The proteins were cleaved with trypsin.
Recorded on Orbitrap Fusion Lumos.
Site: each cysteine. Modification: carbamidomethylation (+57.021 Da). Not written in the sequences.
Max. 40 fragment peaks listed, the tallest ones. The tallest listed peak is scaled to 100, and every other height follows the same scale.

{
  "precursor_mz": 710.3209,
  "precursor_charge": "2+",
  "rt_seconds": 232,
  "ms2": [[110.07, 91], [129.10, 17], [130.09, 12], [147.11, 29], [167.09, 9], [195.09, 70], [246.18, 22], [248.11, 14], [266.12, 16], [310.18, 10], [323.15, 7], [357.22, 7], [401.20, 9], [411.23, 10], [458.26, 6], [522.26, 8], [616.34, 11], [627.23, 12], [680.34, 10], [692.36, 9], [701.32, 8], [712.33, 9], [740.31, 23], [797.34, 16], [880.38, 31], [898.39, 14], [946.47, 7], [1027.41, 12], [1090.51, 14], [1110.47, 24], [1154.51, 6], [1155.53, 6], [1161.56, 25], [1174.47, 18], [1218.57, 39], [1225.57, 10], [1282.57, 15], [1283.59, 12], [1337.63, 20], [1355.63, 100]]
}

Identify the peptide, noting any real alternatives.
HGAGSGCLGTM(+15.99)EVK
Est. probability: 0.99
Close rivals: -

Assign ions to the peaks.
imm. H: 110.07
b2: 195.09
b10-H2O: 880.38
y1: 147.11
y12-CH4SO: 1161.56
b12-CH4SO: 1110.47
b8: 740.31
y2: 246.18
b12: 1174.47
y1-H2O: 129.10
b3: 266.12
b9: 797.34
y13: 1282.57
b3-H2O: 248.11
b10: 898.39
y1-NH3: 130.09
b7: 627.23
b11-H2O: 1027.41
y6-CH4SO: 616.34
y6: 680.34
y12: 1225.57
a8: 712.33
a2: 167.09
y4: 522.26
precursor-H2O++: 701.32
b4: 323.15
y9-CH4SO: 946.47
y3-H2O: 357.22
y4-CH4SO: 458.26
y11: 1154.51

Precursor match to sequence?
-0.7 ppm, based on a calculated m/z of 710.3214.

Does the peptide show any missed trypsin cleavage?
The peptide contains none.

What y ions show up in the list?
y1, y2, y4, y6, y11, y12 and y13.